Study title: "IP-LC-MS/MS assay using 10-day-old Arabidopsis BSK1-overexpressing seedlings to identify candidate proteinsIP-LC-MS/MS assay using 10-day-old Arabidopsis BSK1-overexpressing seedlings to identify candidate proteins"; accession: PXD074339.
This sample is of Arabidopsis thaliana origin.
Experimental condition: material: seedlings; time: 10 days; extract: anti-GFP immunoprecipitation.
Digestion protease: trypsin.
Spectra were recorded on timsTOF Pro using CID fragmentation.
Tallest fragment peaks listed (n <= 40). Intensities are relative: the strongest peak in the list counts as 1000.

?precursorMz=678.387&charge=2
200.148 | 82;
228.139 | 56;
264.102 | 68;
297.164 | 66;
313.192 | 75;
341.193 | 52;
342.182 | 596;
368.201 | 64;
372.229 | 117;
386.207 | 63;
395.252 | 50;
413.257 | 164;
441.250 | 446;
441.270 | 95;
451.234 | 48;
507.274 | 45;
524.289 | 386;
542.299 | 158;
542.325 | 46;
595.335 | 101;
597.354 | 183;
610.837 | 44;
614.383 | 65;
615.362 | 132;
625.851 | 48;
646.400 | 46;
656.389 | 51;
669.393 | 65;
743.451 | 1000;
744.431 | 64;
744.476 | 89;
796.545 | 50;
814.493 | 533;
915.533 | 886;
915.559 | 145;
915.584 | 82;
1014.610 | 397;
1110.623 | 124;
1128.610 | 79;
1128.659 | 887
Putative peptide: (+57.02)-AVNVTAPGGGSLKK
Est. probability: 40%
Could also be: something else 60%
Neutral mass: 1354.759 Da
What each peak is:
| m/z | ion |
|---|---|
| 646.400 | y7 |
| 743.451 | y8 |
| 372.229 | y8++ |
| 814.493 | y9 |
| 915.533 | y10 |
| 1014.610 | y11 |
| 1128.659 | y12 |
| 228.139 | b2 |
| 342.182 | b3 |
| 441.250 | b4 |
| 542.299 | b5 |
| 1110.623 | y12-H2O |
| 524.289 | b5-H2O |
| 595.335 | b6-H2O |
| 413.257 | a4 |
| 669.393 | precursor-H2O++ |
| 313.192 | internal VNV |
| 386.207 | internal NVTA |